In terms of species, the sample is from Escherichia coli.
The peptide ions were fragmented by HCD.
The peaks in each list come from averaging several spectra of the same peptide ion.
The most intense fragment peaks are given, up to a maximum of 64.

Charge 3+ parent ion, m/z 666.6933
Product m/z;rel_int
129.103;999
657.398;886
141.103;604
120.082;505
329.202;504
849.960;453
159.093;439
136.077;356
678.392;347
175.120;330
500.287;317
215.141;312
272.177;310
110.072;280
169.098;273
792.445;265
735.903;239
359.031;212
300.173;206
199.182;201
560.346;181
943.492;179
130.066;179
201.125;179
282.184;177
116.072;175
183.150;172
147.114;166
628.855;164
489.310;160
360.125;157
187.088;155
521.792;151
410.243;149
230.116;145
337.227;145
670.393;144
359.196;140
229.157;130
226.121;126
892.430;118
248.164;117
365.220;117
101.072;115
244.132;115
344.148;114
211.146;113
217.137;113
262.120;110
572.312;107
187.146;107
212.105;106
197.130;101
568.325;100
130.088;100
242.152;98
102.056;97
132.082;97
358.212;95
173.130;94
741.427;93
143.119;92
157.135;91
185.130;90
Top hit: LWDIDVLTPEGDILSRR, 99%
Modifications: none | Molecular formula: C89H144N24O28 | Explained intensity: 23% | Bonds covered: 8 of 16 | Stretches of unproven order: L1-W2, P9-R16
Explained peaks:
ion	m/z
imm E	102.056
imm W	159.093
y1	175.120
a2	272.177
b2	300.173
int(DID)	344.148
y9^2	521.792
y10^2	572.312
y11^2	628.855
y12^2	678.392
y13^2	735.903
y14^2	792.445
y15^2	849.960